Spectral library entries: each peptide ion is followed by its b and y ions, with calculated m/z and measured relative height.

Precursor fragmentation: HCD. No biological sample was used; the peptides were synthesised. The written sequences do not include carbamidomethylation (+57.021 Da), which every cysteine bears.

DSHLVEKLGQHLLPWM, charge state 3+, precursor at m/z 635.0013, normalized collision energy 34
150.0583 (100) = y1
203.0663 (5) = b2
336.1376 (20) = y2
340.1252 (24) = b3
433.1904 (48) = y3
552.2776 (24) = b5
622.8228 (28) = b11++
679.3647 (64) = b12++
681.3203 (11) = b6
735.9068 (92) = b13++
784.4332 (5) = b14++
877.4728 (12) = b15++

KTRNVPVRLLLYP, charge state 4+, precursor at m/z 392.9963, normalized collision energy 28
116.0706 (81) = y1
279.1339 (4) = y2
317.8664 (4) = b8+++
355.5611 (4) = b9+++
393.2558 (27) = b10+++
430.9505 (5) = b11+++
476.2960 (8) = b8++
532.8380 (8) = b9++
589.3800 (82) = b10++
645.9221 (100) = b11++

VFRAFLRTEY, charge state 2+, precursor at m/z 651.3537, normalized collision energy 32
182.0812 (70) = y1
403.2452 (41) = b3
445.7716 (47) = b7++
560.8167 (100) = b9++
734.4348 (23) = b6
828.4250 (39) = y6
899.4622 (100) = y7

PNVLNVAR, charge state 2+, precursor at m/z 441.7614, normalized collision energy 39
175.1190 (100) = y1
212.1030 (18) = b2
246.1561 (3) = y2
311.1714 (5) = b3
345.2245 (5) = y3
459.2674 (8) = y4
572.3515 (11) = y5
671.4199 (5) = y6
785.4628 (21) = y7

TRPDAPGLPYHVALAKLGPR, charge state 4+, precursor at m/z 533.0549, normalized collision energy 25
175.1190 (1) = y1
221.6423 (1) = y4++
258.1561 (1) = b2
271.1401 (1) = b5++
272.1717 (1) = y2
285.6897 (1) = y5++
319.6665 (2) = b6++
329.1932 (3) = y3
348.1772 (11) = b7++
354.5575 (1) = y10+++
404.7192 (10) = b8++
441.2628 (62) = y12+++
442.2773 (6) = y4
453.2456 (2) = b9++
459.2421 (1) = b13+++
462.8031 (3) = y9++
470.2358 (4) = b4
478.9575 (3) = y13+++
530.3156 (13) = y15+++
531.3326 (15) = y10++
534.7773 (1) = b10++
541.2729 (12) = b5
553.9946 (2) = y16+++
603.3067 (1) = b11++
612.8642 (7) = y11++
624.6879 (1) = y18+++
641.4093 (1) = y6
661.3906 (100) = y12++
688.3595 (2) = b13++
695.3471 (38) = b7
717.9326 (2) = y13++
744.9016 (3) = b14++
746.4434 (7) = y14++
780.4201 (6) = b15++
794.9697 (3) = y15++
808.4312 (26) = b8
825.5305 (3) = y8
844.4676 (1) = b16++
924.5989 (2) = y9

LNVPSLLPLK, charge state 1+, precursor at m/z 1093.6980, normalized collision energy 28
147.1128 (4) = y1
228.1343 (11) = b2
260.1969 (3) = y2
327.2027 (11) = b3
357.2496 (74) = y3
470.3337 (32) = y4
511.2875 (4) = b5
583.4178 (9) = y5
624.3715 (37) = b6
737.4556 (100) = b7
767.5026 (90) = y7
866.5710 (14) = y8
947.5924 (8) = b9

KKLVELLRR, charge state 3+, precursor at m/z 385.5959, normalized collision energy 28
129.1022 (23) = b2++
166.1137 (1) = y2++
175.1190 (7) = y1
222.6557 (1) = y3++
235.1785 (1) = b4++
257.1972 (2) = b2
279.1977 (8) = y4++
331.2201 (1) = y2
343.7190 (2) = y5++
356.2418 (1) = b6++
370.2813 (1) = b3
393.2532 (11) = y6++
444.3041 (1) = y3
449.7953 (77) = y7++
469.3497 (1) = b4
490.8344 (1) = b8++
513.8428 (100) = y8++
557.3882 (1) = y4
598.3923 (1) = b5
686.4308 (1) = y5
785.4992 (1) = y6
898.5833 (1) = y7

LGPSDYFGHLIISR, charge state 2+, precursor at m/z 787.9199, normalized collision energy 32
171.1128 (2) = b2
175.1190 (16) = y1
262.1510 (23) = y2
355.1976 (2) = b4
375.2350 (35) = y3
398.2454 (1) = y7++
470.2245 (9) = b5
471.7796 (5) = y8++
488.3191 (29) = y4
553.3113 (14) = y9++
601.4032 (25) = y5
610.8248 (14) = y10++
633.2878 (2) = b6
654.3408 (12) = y11++
702.8671 (100) = y12++
731.3779 (94) = y13++
738.4621 (30) = y6
795.4835 (94) = y7
942.5519 (82) = y8
974.4366 (15) = b9
1087.5208 (12) = b10
1105.6152 (48) = y9
1200.6047 (12) = b11
1220.6422 (27) = y10
1307.6743 (23) = y11
1404.7271 (3) = y12
1461.7485 (3) = y13

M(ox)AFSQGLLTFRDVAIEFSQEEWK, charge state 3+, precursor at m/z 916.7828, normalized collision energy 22
147.1128 (9) = y1
219.0798 (33) = b2
333.1921 (11) = y2
366.1482 (38) = b3
638.2603 (11) = b6
741.8741 (37) = b13++
777.3927 (34) = b14++
806.3679 (13) = y6
833.9347 (45) = b15++
898.4560 (49) = b16++
942.9600 (12) = y15++
953.4363 (15) = y7
971.9902 (9) = b17++
999.5020 (36) = y16++
1082.4789 (45) = y8
1084.5548 (65) = y18++
1148.5841 (33) = y19++
1192.1001 (100) = y20++
1195.5630 (33) = y9
1265.6343 (72) = y21++
1266.6001 (52) = y10
1301.6178 (15) = b22++

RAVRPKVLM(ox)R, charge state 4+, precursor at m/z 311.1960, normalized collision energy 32
175.1190 (46) = y1
218.1228 (1) = y3++
228.1455 (19) = b2
242.1611 (30) = b4++
269.8486 (7) = b7+++
290.6875 (15) = b5++
322.1544 (16) = y2
327.2139 (20) = b3
354.7350 (100) = b6++
404.2692 (7) = b7++
435.2384 (13) = y3
483.3150 (4) = b4
534.3068 (2) = y4
580.3678 (5) = b5

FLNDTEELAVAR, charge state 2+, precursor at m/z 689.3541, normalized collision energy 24
175.1190 (18) = y1
246.1561 (25) = y2
261.1598 (52) = b2
345.2245 (15) = y3
375.2027 (9) = b3
416.2616 (24) = y4
490.2296 (14) = b4
529.3456 (16) = y5
559.2778 (17) = y10++
591.2773 (7) = b5
615.8199 (16) = y11++
658.3882 (24) = y6
787.4308 (32) = y7
888.4785 (32) = y8
1003.5055 (30) = y9
1117.5483 (100) = y10

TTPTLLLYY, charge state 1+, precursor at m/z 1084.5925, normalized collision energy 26
203.1026 (2) = b2
300.1554 (2) = b3
345.1445 (17) = y2
401.2031 (8) = b4
458.2286 (4) = y3
514.2871 (40) = b5
571.3126 (9) = y4
627.3712 (100) = b6
684.3967 (5) = y5
740.4553 (83) = b7
882.4971 (56) = y7
903.5186 (39) = b8
983.5448 (1) = y8

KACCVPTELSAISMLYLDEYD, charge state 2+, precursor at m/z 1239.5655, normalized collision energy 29
297.1081 (28) = y2
573.7678 (17) = b10++
609.2863 (23) = b11++
619.2690 (100) = b5
654.2617 (13) = y5
665.8283 (21) = b12++
709.3444 (46) = b13++
774.8646 (11) = b14++
817.3250 (21) = y6
831.4066 (37) = b15++
912.9383 (15) = b16++
930.4091 (16) = y7
946.4121 (19) = b8
1059.4962 (41) = b9
1146.5282 (19) = b10
1217.5653 (32) = b11
1330.6494 (49) = b12

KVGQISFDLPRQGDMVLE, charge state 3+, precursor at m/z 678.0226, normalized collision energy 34
148.0604 (100) = y1
228.1707 (5) = b2
261.1445 (86) = y2
285.1921 (2) = b3
360.2129 (1) = y3
413.2507 (3) = b4
438.2347 (1) = b8++
494.7767 (1) = b9++
526.3348 (8) = b5
543.3031 (1) = b10++
579.3028 (1) = y10++
613.3668 (3) = b6
621.3537 (2) = b11++
713.8937 (1) = b13++
760.4352 (2) = b7
771.4072 (67) = b14++
836.9274 (56) = b15++
875.4622 (10) = b8
886.4616 (41) = b16++
943.0037 (6) = b17++
988.5462 (3) = b9
1044.5143 (1) = y9